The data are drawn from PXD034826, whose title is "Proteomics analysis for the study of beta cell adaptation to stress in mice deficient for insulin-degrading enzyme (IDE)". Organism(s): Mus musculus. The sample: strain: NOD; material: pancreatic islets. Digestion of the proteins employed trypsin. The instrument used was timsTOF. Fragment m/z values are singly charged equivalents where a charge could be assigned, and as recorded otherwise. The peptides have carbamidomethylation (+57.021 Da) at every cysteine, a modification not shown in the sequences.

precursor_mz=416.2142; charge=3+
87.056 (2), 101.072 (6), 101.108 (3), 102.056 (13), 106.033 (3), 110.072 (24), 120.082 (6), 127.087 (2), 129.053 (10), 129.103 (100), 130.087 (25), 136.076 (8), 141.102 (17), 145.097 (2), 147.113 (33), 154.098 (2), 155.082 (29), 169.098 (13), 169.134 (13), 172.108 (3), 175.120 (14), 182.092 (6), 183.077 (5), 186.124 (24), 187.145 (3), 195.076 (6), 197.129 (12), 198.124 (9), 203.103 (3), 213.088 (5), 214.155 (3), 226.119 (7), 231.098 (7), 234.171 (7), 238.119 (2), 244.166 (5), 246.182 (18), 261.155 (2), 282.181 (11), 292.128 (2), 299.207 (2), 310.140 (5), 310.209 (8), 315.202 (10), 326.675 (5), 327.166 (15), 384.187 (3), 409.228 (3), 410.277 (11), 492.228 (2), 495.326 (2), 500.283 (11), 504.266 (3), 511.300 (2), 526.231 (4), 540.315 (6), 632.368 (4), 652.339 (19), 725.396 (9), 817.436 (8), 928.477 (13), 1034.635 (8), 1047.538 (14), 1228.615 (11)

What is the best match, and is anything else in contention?
QATENAKEEVK - confident, 99%

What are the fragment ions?
87.056,imm N
101.072,a1+
101.108,imm K
102.056,imm E
129.103,y1-H2O+
130.087,y1-NH3+
147.113,y1+
172.108,a2+
182.092,b2-H2O+
183.077,b2-NH3+
246.182,y2+
409.228,y7++
492.228,b9-H2O++
504.266,y4+
526.231,b5-H2O+
632.368,y5+
817.436,y7+
928.477,y8-H2O+
1047.538,y9+

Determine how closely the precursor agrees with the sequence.
The m/z should be 416.2140 in theory, so the error is +0.5 ppm.

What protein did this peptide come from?
Elongation factor 1-gamma (Eef1g, Q9D8N0), residues 126 to 136.

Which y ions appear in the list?
y1, y2, y4, y5, y7 and y9.